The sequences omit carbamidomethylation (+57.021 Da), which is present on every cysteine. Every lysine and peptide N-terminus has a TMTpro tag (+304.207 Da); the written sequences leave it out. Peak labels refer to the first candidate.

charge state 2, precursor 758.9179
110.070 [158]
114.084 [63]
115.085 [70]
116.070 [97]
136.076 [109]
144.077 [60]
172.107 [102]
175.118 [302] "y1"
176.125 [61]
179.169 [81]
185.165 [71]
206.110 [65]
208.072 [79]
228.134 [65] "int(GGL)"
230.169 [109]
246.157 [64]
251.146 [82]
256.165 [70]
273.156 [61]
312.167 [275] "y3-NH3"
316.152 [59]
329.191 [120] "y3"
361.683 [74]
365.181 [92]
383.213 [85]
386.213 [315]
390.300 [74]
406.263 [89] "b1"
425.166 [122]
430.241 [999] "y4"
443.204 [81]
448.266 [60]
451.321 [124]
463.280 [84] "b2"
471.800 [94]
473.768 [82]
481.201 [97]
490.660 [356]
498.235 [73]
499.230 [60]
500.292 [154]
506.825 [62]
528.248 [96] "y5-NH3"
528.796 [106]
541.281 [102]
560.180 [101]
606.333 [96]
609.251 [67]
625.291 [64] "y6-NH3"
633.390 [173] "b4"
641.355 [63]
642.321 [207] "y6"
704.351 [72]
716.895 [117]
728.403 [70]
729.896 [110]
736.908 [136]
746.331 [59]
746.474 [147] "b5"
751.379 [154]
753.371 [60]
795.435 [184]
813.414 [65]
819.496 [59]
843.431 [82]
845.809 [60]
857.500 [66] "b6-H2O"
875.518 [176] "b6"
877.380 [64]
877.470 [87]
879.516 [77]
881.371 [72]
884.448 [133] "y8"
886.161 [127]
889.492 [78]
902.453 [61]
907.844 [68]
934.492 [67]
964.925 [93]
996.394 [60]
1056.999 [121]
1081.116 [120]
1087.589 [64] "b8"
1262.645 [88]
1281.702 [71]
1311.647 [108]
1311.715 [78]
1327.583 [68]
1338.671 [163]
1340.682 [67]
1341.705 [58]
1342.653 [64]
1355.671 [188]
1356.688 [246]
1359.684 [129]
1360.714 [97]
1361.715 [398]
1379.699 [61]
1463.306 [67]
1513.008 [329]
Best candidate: TGGLIEPDTPGR
ID confidence: 0.99
PTMs: only the fixed ones; Elemental formula: C59[13C]7H110N16[15N]2O22; Theoretical neutral mass: 1515.8218 Da; Intensity explained: 26%; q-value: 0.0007; Taxon: Homo sapiens

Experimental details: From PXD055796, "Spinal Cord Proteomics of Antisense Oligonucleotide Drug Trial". Sample origin: Homo sapiens. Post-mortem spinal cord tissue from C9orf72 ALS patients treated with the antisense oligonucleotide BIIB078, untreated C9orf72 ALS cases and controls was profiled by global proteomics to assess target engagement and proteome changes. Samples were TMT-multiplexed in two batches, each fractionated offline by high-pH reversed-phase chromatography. The sample: run type: fraction series; material: spinal cord tissue; extract: high-pH reversed-phase peptide fraction; fraction: 58. Protease used: trypsin. Which instrument and fragmentation? Orbitrap Astral and HCD.